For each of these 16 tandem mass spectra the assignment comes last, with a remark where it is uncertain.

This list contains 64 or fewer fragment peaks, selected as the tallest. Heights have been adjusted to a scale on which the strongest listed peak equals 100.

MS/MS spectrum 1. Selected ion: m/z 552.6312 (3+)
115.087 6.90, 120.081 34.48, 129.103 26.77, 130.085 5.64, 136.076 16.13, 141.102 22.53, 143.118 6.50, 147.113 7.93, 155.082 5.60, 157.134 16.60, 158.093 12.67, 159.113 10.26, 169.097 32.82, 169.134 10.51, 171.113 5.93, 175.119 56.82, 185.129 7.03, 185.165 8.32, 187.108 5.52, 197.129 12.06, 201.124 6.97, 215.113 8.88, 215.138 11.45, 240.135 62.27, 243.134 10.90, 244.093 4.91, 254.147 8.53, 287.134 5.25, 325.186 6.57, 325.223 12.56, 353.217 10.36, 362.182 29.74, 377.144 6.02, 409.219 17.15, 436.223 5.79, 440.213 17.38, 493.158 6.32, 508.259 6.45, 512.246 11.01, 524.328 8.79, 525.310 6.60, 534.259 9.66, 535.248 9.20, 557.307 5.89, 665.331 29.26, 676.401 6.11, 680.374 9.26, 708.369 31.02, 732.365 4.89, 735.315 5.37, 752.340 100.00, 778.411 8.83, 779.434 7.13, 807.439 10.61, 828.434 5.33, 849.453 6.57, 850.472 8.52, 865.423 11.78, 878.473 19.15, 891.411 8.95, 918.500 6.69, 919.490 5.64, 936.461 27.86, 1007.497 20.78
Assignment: ERPEPVVAIGTATGMK (confidence 0.90)
Mods: none | Monoisotopic mass: 1654.8712 Da | Backbone bonds with an ion: 7 of 15 | Organism: Streptomyces rimosus | Observed mass: 1654.872 Da
Annotated peaks: 708.369 -> b6; 665.331 -> y7; 129.103 -> y1-H2O; 878.473 -> b8; 512.246 -> b4; 807.439 -> b7; 680.374 -> a6; 778.411 -> y8; 147.113 -> y1; 849.453 -> y9; 436.223 -> y4; 130.085 -> y1-NH3

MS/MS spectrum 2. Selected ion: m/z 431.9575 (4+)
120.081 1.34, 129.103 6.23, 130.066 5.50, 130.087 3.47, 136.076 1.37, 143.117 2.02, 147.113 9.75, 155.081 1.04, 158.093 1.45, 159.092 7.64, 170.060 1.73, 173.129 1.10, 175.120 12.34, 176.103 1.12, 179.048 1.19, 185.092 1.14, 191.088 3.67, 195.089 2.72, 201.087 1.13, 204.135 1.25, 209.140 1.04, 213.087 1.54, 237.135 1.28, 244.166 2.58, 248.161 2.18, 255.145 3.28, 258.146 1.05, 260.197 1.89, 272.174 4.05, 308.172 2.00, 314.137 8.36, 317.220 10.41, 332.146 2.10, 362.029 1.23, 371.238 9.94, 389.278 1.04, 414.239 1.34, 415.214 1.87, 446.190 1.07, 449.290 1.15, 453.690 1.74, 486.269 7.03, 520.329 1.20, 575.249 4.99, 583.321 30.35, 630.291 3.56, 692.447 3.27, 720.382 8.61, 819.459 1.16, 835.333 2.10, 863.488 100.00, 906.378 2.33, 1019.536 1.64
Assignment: GHHWGMEAVHPDVPR (confidence 0.99)
Mods: none | Monoisotopic mass: 1723.8001 Da | Backbone bonds with an ion: 12 of 14 | Organism: Streptomyces rimosus | Observed mass: 1723.801 Da
Annotated peaks: 583.321 -> y5; 175.120 -> y1; 371.238 -> y3; 720.382 -> y6; 314.137 -> b3-H2O; 159.092 -> imm(W); 486.269 -> y4; 575.249 -> b5; 272.174 -> y2; 255.145 -> y2-NH3; 195.089 -> b2; 906.378 -> b8; 332.146 -> b3; 835.333 -> b7; 308.172 -> internal-AVH; 453.690 -> b8^2; 1019.536 -> y9; 158.093 -> y1-NH3; 819.459 -> y7

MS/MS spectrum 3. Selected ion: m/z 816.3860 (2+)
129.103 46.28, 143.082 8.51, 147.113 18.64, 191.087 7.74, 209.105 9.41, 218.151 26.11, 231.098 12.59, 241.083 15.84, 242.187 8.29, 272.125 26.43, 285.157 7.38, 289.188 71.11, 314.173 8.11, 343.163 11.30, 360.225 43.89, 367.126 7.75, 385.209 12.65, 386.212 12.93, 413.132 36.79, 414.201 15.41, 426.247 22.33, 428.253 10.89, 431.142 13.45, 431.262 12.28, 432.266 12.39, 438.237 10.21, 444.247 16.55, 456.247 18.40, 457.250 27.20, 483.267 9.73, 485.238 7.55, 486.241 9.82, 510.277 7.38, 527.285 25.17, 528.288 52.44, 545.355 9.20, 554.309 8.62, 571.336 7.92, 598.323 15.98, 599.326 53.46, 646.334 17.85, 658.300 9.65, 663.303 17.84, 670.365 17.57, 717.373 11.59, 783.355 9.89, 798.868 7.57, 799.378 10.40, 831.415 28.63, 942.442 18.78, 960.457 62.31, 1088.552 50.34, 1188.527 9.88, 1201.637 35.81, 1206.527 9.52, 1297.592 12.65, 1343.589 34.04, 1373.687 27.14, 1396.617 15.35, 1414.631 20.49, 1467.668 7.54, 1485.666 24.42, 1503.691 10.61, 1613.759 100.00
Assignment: EEGDLKENAGYHAAK (confidence 0.99)
Mods: none | Monoisotopic mass: 1630.7587 Da | Backbone bonds with an ion: 11 of 14 | Organism: Streptomyces rimosus | Observed mass: 1630.757 Da
Annotated peaks: 289.188 -> y3; 960.457 -> y9; 1088.552 -> y10; 129.103 -> y1-H2O; 413.132 -> b4-H2O; 1201.637 -> y11; 1343.589 -> b12; 831.415 -> y8; 1373.687 -> y13; 218.151 -> y2; 1485.666 -> b14; 426.247 -> y4; 1414.631 -> b13; 942.442 -> y9-H2O; 147.113 -> y1; 646.334 -> y6; 241.083 -> b2-H2O; 1396.617 -> b13-H2O; 431.142 -> b4; 231.098 -> a2; 717.373 -> y7; 783.355 -> b7-H2O; 1188.527 -> b11-H2O; 1206.527 -> b11; 209.105 -> internal-HA; 143.082 -> internal-AA; 242.187 -> internal-LK; 1467.668 -> b14-H2O

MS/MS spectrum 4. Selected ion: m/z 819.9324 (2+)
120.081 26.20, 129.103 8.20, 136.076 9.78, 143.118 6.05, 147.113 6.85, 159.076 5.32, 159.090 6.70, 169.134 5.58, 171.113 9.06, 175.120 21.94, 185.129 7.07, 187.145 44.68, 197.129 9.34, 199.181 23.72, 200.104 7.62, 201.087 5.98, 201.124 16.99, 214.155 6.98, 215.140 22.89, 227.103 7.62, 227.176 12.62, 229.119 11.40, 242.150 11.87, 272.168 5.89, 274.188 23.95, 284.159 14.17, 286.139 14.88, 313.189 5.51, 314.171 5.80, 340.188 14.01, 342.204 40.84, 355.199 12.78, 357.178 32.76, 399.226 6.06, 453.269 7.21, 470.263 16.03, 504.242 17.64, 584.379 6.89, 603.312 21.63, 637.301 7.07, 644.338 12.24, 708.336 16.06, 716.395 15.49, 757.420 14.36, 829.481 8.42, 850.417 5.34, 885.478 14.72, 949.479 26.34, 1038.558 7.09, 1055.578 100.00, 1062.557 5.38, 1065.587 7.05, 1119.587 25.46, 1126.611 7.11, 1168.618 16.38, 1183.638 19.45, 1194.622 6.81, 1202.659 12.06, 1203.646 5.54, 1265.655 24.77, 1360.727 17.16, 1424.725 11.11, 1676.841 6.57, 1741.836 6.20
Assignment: TISAFGLQLATM[Oxidation]DVR (confidence 0.99)
Mods: oxidation on M12 | Monoisotopic mass: 1637.8447 Da | Backbone bonds with an ion: 8 of 14 | Organism: Streptomyces rimosus | Observed mass: 1637.850 Da
Annotated peaks: 187.145 -> a2; 949.479 -> y8; 120.081 -> imm(F); 1119.587 -> y10; 274.188 -> y2; 215.140 -> b2; 175.120 -> y1; 1360.727 -> y13-CH4SO; 708.336 -> y6; 885.478 -> y8-CH4SO; 757.420 -> y7-CH4SO; 284.159 -> b3-H2O; 355.199 -> b4-H2O; 644.338 -> y6-CH4SO; 1202.659 -> y11-CH4SO; 1424.725 -> y13; 197.129 -> b2-H2O; 637.301 -> y5; 313.189 -> internal-QLA; 1062.557 -> y9

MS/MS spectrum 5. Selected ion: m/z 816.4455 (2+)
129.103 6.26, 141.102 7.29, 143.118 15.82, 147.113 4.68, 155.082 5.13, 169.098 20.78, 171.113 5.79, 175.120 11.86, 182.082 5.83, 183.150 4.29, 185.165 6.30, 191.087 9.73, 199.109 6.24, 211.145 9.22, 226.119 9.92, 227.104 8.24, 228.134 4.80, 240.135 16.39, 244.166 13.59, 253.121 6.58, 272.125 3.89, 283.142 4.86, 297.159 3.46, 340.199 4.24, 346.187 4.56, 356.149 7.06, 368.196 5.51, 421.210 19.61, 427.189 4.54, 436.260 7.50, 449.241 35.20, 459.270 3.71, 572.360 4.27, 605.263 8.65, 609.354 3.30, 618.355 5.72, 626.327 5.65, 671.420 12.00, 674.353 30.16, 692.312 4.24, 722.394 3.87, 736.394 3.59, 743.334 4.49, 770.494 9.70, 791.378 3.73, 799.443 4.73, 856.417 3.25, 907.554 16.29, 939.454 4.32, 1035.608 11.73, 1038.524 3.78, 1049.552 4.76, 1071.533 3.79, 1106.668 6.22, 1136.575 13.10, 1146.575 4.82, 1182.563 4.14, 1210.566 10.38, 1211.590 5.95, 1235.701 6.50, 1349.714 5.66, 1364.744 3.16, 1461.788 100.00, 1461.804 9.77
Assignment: AVPEEAGAHVVLLGGGR (confidence 0.99)
Mods: none | Monoisotopic mass: 1630.8791 Da | Backbone bonds with an ion: 12 of 16 | Organism: Streptomyces rimosus | Observed mass: 1630.876 Da
Annotated peaks: 1461.788 -> y15; 674.353 -> y14-NH3^2; 907.554 -> y9; 143.118 -> a2; 671.420 -> y7; 175.120 -> y1; 1035.608 -> y11; 770.494 -> y8; 227.104 -> internal-PE; 356.149 -> internal-PEE; 1235.701 -> y13; 199.109 -> internal-PE-CO; 1106.668 -> y12; 171.113 -> b2; 618.355 -> y13^2; 228.134 -> internal-LGG; 346.187 -> y4; 427.189 -> internal-PEEA; 572.360 -> y6; 722.394 -> y15-H2O^2; 459.270 -> y5; 609.354 -> y13-H2O^2; 1364.744 -> y14

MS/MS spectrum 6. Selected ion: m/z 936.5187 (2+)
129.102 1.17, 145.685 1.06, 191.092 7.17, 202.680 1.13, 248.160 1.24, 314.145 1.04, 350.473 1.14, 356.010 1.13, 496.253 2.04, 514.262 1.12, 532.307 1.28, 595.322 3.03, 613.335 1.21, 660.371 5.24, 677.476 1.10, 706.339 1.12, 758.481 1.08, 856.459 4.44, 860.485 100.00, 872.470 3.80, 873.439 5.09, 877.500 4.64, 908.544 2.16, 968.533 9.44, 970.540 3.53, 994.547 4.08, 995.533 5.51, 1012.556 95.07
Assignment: ATKRAQEAVGAISTALER (confidence 0.60); or another sequence or form (confidence 0.40)
Observed mass: 1871.023 Da
Annotated peaks: 860.485 -> y8; 1012.556 -> b10; 995.533 -> b10-NH3; 856.459 -> b8; 994.547 -> b10-H2O

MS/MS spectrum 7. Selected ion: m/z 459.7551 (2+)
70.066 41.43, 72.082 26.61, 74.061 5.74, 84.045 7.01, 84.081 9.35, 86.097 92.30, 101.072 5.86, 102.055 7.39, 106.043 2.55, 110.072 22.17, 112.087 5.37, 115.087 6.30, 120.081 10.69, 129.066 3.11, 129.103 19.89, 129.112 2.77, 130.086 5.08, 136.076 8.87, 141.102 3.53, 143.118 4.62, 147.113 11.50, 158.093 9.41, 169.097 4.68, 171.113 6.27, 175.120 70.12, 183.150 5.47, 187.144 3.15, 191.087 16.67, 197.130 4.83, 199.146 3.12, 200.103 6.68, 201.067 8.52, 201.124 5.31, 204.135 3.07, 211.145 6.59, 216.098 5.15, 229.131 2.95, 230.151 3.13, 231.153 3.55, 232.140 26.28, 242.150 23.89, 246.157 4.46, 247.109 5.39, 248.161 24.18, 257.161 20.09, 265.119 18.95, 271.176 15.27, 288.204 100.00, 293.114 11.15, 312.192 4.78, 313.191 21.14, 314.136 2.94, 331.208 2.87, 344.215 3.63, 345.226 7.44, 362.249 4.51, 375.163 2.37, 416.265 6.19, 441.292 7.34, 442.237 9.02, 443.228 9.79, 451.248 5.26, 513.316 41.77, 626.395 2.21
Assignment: EYLPAVAR (confidence 0.99)
Mods: none | Monoisotopic mass: 917.4971 Da | Backbone bonds with an ion: 6 of 7 | Organism: Streptomyces rimosus | Observed mass: 917.496 Da
Annotated peaks: 86.097 -> imm(L/I); 175.120 -> y1; 513.316 -> y5; 70.066 -> imm(P); 72.082 -> imm(V); 242.150 -> internal-AVA; 257.161 -> y5^2; 265.119 -> a2; 293.114 -> b2; 158.093 -> y1-NH3; 136.076 -> imm(Y); 345.226 -> y3; 102.055 -> a1; 84.045 -> imm(E-H2O); 211.145 -> internal-LP; 171.113 -> internal-AV; 416.265 -> y4; 183.150 -> internal-LP-CO; 112.087 -> imm(R-NH3); 451.248 -> parent-NH3^2; 169.097 -> internal-PA; 143.118 -> internal-AV-CO; 246.157 -> y2; 141.102 -> internal-PA-CO; 229.131 -> y2-NH3; 626.395 -> y6

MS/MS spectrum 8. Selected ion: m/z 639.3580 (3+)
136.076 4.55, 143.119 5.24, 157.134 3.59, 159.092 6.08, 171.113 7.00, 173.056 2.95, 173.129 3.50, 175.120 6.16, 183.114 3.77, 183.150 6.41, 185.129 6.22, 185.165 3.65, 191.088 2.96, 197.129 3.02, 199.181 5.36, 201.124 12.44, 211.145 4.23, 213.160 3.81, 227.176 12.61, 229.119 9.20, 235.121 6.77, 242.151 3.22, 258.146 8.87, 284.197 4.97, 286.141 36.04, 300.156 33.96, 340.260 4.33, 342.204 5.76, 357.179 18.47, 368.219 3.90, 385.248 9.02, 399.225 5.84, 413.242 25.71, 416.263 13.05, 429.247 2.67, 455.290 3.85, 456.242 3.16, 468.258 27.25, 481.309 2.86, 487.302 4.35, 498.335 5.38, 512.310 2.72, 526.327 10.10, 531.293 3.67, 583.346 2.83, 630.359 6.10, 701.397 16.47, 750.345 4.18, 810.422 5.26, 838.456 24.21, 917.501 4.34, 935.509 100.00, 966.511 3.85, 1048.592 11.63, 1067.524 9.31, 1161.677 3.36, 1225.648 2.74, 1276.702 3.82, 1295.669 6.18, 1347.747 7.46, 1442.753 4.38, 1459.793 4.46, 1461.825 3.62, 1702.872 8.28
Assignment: DGLAVLADLLPHAVDQLR (confidence 0.99)
Mods: none | Monoisotopic mass: 1915.0527 Da | Backbone bonds with an ion: 15 of 17 | Organism: Streptomyces rimosus | Observed mass: 1915.052 Da
Annotated peaks: 935.509 -> y8; 286.141 -> b3; 300.156 -> internal-LAD; 468.258 -> y8^2; 413.242 -> internal-LADL; 838.456 -> y7; 357.179 -> b4; 701.397 -> y6; 416.263 -> y3; 227.176 -> internal-LL; 201.124 -> internal-DL-CO; 1048.592 -> y9; 229.119 -> internal-DL; 258.146 -> a3; 1347.747 -> y12; 171.113 -> internal-GL; 235.121 -> internal-PH; 183.150 -> internal-LP-CO; 185.129 -> internal-LA; 175.120 -> y1; 630.359 -> y5; 399.225 -> internal-VLAD; 342.204 -> internal-DLL; 199.181 -> internal-LL-CO; 143.119 -> internal-GL-CO; 284.197 -> internal-LAV; 917.501 -> y8-H2O; 211.145 -> internal-LP; 1276.702 -> y11; 213.160 -> internal-VL; 531.293 -> y4; 185.165 -> internal-VL-CO; 157.134 -> internal-LA-CO; 1161.677 -> y10; 242.151 -> internal-QL; 456.242 -> b5; 173.056 -> b2

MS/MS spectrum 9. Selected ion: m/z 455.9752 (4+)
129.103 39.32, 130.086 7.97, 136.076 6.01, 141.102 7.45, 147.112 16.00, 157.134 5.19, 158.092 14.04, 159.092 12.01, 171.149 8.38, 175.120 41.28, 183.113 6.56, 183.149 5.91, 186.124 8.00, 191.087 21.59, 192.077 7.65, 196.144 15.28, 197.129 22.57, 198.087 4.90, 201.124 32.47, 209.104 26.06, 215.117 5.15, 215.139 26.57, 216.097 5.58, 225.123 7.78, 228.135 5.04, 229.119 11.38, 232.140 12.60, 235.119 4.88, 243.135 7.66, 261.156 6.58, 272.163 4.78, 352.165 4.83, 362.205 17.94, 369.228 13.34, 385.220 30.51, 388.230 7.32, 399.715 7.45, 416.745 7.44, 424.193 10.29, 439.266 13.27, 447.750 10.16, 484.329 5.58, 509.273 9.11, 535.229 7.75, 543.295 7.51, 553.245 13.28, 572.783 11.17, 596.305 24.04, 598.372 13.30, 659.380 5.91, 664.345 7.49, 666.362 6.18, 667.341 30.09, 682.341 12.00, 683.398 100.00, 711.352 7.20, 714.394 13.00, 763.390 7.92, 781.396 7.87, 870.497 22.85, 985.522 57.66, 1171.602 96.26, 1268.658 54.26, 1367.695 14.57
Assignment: AHSAGEPWDRPTGAGVGR (confidence 0.99)
Mods: none | Monoisotopic mass: 1819.8714 Da | Backbone bonds with an ion: 11 of 17 | Organism: Streptomyces rimosus | Observed mass: 1819.872 Da
Annotated peaks: 1171.602 -> y11; 985.522 -> y10; 1268.658 -> y12; 175.120 -> y1; 209.104 -> b2; 870.497 -> y9; 158.092 -> y1-NH3; 553.245 -> b6; 714.394 -> y8; 232.140 -> y2; 159.092 -> imm(W); 424.193 -> b5; 763.390 -> y15^2; 535.229 -> b6-H2O; 388.230 -> y4; 216.097 -> internal-SAG; 215.117 -> y2-NH3; 228.135 -> internal-AGV; 198.087 -> internal-SAG-H2O

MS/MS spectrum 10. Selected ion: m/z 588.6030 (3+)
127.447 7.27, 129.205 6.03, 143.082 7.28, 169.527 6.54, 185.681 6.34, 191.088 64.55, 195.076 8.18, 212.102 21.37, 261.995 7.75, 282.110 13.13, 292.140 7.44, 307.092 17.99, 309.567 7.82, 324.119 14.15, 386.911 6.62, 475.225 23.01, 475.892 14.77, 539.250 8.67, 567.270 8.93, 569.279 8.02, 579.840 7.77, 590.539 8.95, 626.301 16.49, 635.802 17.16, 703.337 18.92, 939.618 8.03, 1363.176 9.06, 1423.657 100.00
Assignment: NPEPGHGTGPGHGAEHGR (confidence 0.60); or another sequence or form (confidence 0.40)
Observed mass: 1762.787 Da
Annotated peaks: 1423.657 -> y15; 475.225 -> y15^3; 212.102 -> b2; 703.337 -> y15-H2O^2; 626.301 -> y6; 324.119 -> b3-NH3; 195.076 -> b2-NH3; 569.279 -> y5; 292.140 -> internal-PGH

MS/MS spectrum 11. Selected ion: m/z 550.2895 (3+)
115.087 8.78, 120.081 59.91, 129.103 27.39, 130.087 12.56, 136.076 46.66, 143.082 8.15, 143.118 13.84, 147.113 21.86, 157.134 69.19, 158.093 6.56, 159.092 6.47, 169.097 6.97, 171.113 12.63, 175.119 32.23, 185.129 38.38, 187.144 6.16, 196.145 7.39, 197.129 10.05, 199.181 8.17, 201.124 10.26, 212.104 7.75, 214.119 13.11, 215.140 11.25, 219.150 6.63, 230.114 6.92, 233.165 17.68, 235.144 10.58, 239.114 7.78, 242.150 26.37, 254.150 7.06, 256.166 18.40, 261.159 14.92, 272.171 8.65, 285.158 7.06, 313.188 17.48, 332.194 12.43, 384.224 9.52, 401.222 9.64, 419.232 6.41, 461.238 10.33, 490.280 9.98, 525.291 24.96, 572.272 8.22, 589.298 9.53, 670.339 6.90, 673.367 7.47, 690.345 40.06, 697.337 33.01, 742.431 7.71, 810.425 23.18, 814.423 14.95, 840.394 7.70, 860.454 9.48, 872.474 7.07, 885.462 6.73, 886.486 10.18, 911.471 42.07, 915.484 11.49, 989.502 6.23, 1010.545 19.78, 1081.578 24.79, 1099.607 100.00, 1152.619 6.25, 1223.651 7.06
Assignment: IFASLQEGITQENAK (confidence 0.99)
Mods: none | Monoisotopic mass: 1647.8468 Da | Backbone bonds with an ion: 9 of 14 | Organism: Streptomyces rimosus | Observed mass: 1647.847 Da
Annotated peaks: 120.081 -> imm(F); 690.345 -> y6; 129.103 -> y1-H2O; 147.113 -> y1; 233.165 -> a2; 261.159 -> b2; 130.087 -> y1-NH3; 332.194 -> b3; 461.238 -> y4; 201.124 -> y2-NH3; 401.222 -> b4-H2O; 589.298 -> y5; 860.454 -> y8; 572.272 -> y5-NH3; 419.232 -> b4; 989.502 -> y9

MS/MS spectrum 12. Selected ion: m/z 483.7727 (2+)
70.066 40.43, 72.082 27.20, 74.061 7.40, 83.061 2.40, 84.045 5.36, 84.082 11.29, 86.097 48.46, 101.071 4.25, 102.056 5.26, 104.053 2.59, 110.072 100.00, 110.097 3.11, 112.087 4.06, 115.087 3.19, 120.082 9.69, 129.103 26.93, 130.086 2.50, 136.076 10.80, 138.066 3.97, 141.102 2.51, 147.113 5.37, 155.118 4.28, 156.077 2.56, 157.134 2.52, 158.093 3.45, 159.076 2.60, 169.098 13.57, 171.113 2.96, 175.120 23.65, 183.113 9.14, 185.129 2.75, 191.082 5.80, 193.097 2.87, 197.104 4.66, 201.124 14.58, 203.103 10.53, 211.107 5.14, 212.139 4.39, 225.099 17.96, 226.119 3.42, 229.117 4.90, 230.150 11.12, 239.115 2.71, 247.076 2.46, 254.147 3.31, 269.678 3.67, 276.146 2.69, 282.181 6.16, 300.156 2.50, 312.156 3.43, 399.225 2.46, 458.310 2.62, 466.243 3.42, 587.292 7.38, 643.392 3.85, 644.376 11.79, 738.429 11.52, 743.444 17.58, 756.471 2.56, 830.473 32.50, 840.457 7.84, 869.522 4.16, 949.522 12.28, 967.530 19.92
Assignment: DLAEHLIR (confidence 0.90)
Mods: none | Monoisotopic mass: 965.5294 Da | Backbone bonds with an ion: 4 of 7 | Organism: Streptomyces rimosus | Observed mass: 965.531 Da
Annotated peaks: 110.072 -> imm(H); 86.097 -> imm(L/I); 175.120 -> y1; 201.124 -> a2; 738.429 -> y6; 84.045 -> imm(E-H2O); 102.056 -> imm(E); 211.107 -> b2-H2O; 229.117 -> b2; 112.087 -> imm(R-NH3); 269.678 -> y4^2; 158.093 -> y1-NH3; 300.156 -> b3

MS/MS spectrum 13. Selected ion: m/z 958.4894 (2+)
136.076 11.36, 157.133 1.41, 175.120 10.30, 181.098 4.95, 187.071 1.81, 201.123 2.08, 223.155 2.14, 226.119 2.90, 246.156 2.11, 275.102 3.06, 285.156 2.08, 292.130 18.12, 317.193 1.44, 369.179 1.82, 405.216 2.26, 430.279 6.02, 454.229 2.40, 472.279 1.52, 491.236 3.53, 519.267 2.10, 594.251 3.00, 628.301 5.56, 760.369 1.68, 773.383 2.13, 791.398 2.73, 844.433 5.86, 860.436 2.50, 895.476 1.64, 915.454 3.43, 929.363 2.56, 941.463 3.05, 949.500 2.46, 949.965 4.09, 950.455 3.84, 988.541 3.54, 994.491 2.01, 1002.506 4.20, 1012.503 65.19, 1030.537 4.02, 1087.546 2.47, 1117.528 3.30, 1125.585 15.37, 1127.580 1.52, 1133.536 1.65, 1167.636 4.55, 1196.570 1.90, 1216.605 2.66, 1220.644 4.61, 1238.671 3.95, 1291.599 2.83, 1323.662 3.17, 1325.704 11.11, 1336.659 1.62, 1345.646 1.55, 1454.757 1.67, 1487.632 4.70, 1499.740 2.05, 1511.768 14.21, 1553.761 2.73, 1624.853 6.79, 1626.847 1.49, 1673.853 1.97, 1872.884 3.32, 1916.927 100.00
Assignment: YQIGESLLPSTVHGVC[Carbamidomethyl]R (confidence 0.99)
Mods: carbamidomethylation on C16 | Monoisotopic mass: 1914.9622 Da | Backbone bonds with an ion: 11 of 16 | Observed mass: 1914.964 Da
Annotated peaks: 1012.503 -> y9; 292.130 -> b2; 1125.585 -> y10; 1511.768 -> y14; 136.076 -> imm(Y); 1325.704 -> y12; 175.120 -> y1; 1624.853 -> y15; 628.301 -> y5; 1238.671 -> y11; 491.236 -> y4; 915.454 -> y8; 275.102 -> b2-NH3; 791.398 -> b7; 405.216 -> b3; 773.383 -> b7-H2O; 201.123 -> internal-SL; 994.491 -> y9-H2O; 187.071 -> internal-GE; 1454.757 -> y13

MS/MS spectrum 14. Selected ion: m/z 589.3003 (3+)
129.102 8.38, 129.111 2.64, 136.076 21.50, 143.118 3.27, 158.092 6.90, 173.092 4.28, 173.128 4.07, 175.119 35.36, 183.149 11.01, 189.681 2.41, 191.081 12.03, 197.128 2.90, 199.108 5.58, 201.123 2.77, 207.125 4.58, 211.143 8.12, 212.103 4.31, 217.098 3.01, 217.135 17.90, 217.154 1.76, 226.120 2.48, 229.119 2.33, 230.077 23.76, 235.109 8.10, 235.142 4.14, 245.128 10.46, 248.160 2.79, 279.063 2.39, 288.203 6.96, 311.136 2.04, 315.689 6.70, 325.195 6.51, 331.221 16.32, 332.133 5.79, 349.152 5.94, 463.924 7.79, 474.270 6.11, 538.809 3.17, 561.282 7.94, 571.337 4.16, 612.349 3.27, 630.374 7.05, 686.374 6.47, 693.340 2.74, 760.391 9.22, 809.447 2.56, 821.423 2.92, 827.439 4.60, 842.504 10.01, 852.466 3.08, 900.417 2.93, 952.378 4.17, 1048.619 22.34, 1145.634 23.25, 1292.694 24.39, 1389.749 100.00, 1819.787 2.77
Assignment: GGDFPFTSLVDLADRR (confidence 0.90)
Mods: none | Monoisotopic mass: 1764.8795 Da | Backbone bonds with an ion: 7 of 15 | Organism: Streptomyces rimosus | Observed mass: 1764.879 Da
Annotated peaks: 1389.749 -> y12; 175.119 -> y1; 1292.694 -> y11; 230.077 -> b3; 1145.634 -> y10; 217.135 -> internal-FP-CO; 331.221 -> y2; 245.128 -> internal-FP; 630.374 -> y5; 158.092 -> y1-NH3; 315.689 -> y5^2; 686.374 -> y12-H2O^2; 827.439 -> y7-NH3; 173.128 -> internal-SL-CO; 201.123 -> internal-SL; 229.119 -> internal-DL

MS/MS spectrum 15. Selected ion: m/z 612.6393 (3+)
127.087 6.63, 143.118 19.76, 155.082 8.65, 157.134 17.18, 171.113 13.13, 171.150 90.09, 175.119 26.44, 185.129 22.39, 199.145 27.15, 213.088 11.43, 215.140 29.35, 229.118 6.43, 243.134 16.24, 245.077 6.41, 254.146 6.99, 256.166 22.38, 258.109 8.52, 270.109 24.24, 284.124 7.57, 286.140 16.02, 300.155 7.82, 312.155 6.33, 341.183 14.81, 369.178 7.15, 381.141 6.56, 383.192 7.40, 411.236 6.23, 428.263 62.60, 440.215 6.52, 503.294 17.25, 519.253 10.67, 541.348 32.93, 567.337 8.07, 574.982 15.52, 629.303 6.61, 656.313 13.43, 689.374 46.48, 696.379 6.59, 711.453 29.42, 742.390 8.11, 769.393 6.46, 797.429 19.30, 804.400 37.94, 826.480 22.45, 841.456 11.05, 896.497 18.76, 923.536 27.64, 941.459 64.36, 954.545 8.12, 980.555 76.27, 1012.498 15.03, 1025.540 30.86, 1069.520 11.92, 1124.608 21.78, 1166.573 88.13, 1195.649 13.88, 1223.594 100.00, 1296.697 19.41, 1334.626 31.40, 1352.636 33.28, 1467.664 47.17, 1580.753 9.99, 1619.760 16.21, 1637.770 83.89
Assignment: VVGLDEGPGAHDWGGLTR (confidence 0.99)
Mods: none | Monoisotopic mass: 1834.8962 Da | Backbone bonds with an ion: 13 of 17 | Organism: Streptomyces rimosus | Observed mass: 1834.896 Da
Annotated peaks: 1223.594 -> y12; 171.150 -> a2; 1166.573 -> y11; 1637.770 -> y16; 941.459 -> y8; 428.263 -> y4-H2O; 1467.664 -> y14; 689.374 -> y6; 804.400 -> y7; 1352.636 -> y13; 1334.626 -> y13-H2O; 215.140 -> internal-LT; 199.145 -> b2; 175.119 -> y1; 256.166 -> b3; 143.118 -> internal-GL-CO; 503.294 -> y5; 1619.760 -> y16-H2O; 286.140 -> internal-GLD; 1012.498 -> y9; 171.113 -> internal-GL; 1069.520 -> y10; 1580.753 -> y15; 155.082 -> internal-GP; 284.124 -> internal-EGP; 127.087 -> internal-GP-CO; 229.118 -> internal-LD; 245.077 -> internal-DE

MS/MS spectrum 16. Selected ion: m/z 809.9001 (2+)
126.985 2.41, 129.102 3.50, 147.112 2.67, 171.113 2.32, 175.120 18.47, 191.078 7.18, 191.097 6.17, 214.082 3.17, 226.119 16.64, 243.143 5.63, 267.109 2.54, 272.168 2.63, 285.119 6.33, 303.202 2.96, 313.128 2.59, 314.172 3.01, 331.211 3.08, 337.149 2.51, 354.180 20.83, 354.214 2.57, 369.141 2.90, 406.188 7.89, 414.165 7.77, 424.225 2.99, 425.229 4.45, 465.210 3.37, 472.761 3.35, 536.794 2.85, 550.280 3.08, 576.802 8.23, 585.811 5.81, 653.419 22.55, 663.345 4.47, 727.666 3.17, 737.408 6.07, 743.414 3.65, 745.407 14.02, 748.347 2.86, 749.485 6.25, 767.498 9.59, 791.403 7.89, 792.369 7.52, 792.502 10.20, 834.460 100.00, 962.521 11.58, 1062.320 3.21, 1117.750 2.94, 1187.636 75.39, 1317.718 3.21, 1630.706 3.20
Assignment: GSSAEPQQPPATHGVR (confidence 0.90)
Mods: none | Monoisotopic mass: 1617.7859 Da | Backbone bonds with an ion: 6 of 15 | Organism: Streptomyces rimosus | Observed mass: 1617.786 Da
Annotated peaks: 834.460 -> y8; 1187.636 -> y11; 354.180 -> internal-PQQ; 175.120 -> y1; 226.119 -> internal-PQ; 962.521 -> y9; 414.165 -> b5-H2O; 285.119 -> b4-H2O; 737.408 -> y7; 585.811 -> y11-NH3^2; 472.761 -> y9-H2O^2; 214.082 -> b3-H2O; 331.211 -> y3; 536.794 -> y10-H2O^2

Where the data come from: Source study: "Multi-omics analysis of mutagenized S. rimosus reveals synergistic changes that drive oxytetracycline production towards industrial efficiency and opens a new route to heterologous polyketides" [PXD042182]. The sample originates from Streptomyces rimosus subsp. rimosus. Cleaved with trypsin. Note that the instrument was Q Exactive HF. Multiply charged fragments may be listed at their singly charged m/z, since the data were charge-deconvoluted.